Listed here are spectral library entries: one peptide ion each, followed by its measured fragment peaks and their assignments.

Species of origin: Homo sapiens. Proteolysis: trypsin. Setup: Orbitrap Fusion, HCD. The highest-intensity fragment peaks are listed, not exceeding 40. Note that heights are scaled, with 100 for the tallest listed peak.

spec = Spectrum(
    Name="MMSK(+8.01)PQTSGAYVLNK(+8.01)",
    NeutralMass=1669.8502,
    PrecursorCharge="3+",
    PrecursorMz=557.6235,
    mz=[129.102,133.127,136.076,137.105,137.116,142.357,142.487,142.499,155.127,185.127,187.089,210.025,226.118,235.093,253.096,269.170,270.154,312.154,382.254,385.178,395.714,480.255,529.369,569.775,593.319,615.237,616.626,618.307,644.381,667.294,692.332,696.387,704.898,770.414,815.446,928.471,960.531,1059.475,1185.628,1186.649],
    y=[23,11,57,13,100,11,14,10,12,11,22,21,16,15,10,16,16,16,10,12,10,21,17,13,37,24,11,11,11,11,10,11,14,20,10,10,13,16,35,22],
    label=["","","imm(Y)","","y1-H2O","","","","y1","","","","","a2","","y2","","","y3","","","","","","y11 2+","","","","y5","","","y13-NH3 2+","y13 2+","y14 2+","","","y9","","y11",""]
)
Confidence: 0.99

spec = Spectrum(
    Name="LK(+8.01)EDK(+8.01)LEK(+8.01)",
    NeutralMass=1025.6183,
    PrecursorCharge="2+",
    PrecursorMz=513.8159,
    mz=[129.102,136.076,137.103,137.116,155.127,199.181,227.175,239.150,240.133,250.200,266.158,355.160,381.186,397.251,448.267,456.764,457.273,469.205,476.259,494.270,504.222,504.718,504.807,505.211,533.364,539.239,541.345,623.318,630.380,648.390,654.266,667.311,670.388,759.420,769.293,777.432,781.409,799.430,912.516,913.534],
    y=[29,11,10,100,11,24,8,18,16,9,7,11,7,9,18,22,44,10,9,14,28,27,10,9,14,52,8,10,8,15,43,11,18,28,55,88,8,59,28,30],
    label=["","","","y1-H2O","y1","","","","","b2","y2-H2O","","int(K(+8.01)ED)","y3","y7-H2O 2+","","y7 2+","","b4-H2O","b4","","","precursor-H2O 2+","","y4","","","","b5","y5","","","","y6-H2O","","y6","","","","y7"]
)
Confidence: 0.99

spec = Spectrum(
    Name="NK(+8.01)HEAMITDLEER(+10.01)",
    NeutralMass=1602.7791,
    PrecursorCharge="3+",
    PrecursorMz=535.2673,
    mz=[120.080,129.102,136.075,137.117,143.705,155.127,173.430,185.091,185.127,199.072,201.123,210.025,213.086,235.143,253.129,270.155,299.060,314.170,322.176,325.051,360.175,457.706,508.266,510.277,517.263,520.759,538.372,556.298,557.291,575.296,588.295,623.318,645.269,671.320,672.333,689.373,719.339,753.352,772.351,773.376],
    y=[21,24,44,67,19,15,28,16,17,18,19,100,15,16,20,18,20,24,16,42,16,18,16,28,16,15,17,45,17,17,28,36,17,60,21,31,33,25,80,41],
    label=["","","","","","","","","y1","","","","","","","","","y2","","","b6 2+","","","","b4","","","y4","","","b5","","","y5","","","b6","","",""]
)
Confidence: 0.99

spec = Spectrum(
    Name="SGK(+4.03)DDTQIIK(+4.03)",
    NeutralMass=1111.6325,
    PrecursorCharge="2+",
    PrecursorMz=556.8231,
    mz=[129.102,133.042,133.127,134.111,137.116,151.138,181.139,185.127,190.148,210.025,222.174,264.222,349.192,353.182,359.669,368.675,392.209,460.168,484.792,485.301,489.329,507.236,513.307,538.329,547.817,573.252,606.413,608.280,637.355,705.373,721.435,736.340,766.395,770.382,836.466,849.421,871.443,895.540,962.499,968.585],
    y=[15,14,95,20,15,52,14,18,22,26,12,39,28,12,12,18,13,15,33,17,22,14,25,21,13,19,18,13,13,13,18,53,39,13,100,46,12,11,12,12],
    label=["","","y1-H2O","y1-NH3","","y1","","","int(GK(+4.03))","","","y2","","","b7-H2O 2+","b7 2+","b4","int(DDTQ)","y8 2+","","","b5","y9 2+","","precursor-H2O 2+","","y5","b6","","","y6","b7","","","y7","b8","","","b9","y8"]
)
Confidence: 0.99

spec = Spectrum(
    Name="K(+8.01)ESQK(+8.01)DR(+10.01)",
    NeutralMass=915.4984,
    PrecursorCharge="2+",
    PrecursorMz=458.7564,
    mz=[132.926,133.127,137.117,141.784,173.453,185.127,204.151,220.140,221.082,248.146,263.875,266.159,271.999,290.008,294.933,300.154,303.178,308.020,346.922,354.007,358.003,360.090,381.694,391.692,394.177,409.707,430.021,436.264,449.242,449.746,564.322,633.333,650.350,651.354,714.369,733.382,762.387,779.391,780.395,791.376],
    y=[4,4,45,4,12,31,5,6,4,12,3,7,4,9,4,8,9,33,5,4,14,4,6,5,4,14,11,9,4,31,9,10,10,100,5,4,20,9,93,7],
    label=["","","","","","y1","","","","b2-H2O","","b2","","","","y2","","","","","","","y6-H2O 2+","","","","","y3","","precursor-H2O 2+","y4","","","y5","b6-H2O","","y6-H2O","","y6",""]
)
Confidence: 0.99